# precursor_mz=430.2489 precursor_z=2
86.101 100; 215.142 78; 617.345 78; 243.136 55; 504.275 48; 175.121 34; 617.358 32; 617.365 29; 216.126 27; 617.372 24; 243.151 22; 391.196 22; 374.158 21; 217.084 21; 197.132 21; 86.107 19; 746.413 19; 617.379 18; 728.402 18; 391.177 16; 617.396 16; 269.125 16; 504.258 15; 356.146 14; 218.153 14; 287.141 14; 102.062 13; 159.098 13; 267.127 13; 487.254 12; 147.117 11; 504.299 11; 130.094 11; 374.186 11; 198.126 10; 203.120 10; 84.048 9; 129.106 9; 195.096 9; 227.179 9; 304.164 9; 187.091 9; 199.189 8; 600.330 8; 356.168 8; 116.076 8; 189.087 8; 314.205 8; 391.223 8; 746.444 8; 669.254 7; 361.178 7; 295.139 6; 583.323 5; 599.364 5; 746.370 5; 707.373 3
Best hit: LELLSER
Conf.: good, 95%
Precursor error: +2.5 ppm
Bonds covered: 6 of 6
Order not shown by the fragments: none
Fragment annotation: 84.048: imm. E-18, 175.121: y1, 215.142: a2, 243.136: b2, 287.141: y2-17, 304.164: y2, 314.205: internal-LLS, 391.196: y3, 487.254: y4-17, 504.275: y4, 599.364: y5-18, 600.330: y5-17, 617.365: y5, 728.402: y6-18, 746.413: y6

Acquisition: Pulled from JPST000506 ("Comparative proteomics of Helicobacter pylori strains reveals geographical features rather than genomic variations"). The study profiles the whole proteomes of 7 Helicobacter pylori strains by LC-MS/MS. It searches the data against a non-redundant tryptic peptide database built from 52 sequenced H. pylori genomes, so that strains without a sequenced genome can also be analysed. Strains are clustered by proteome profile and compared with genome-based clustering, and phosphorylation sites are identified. Recorded for this sample: organism: Helicobacter pylori. Digested with trypsin.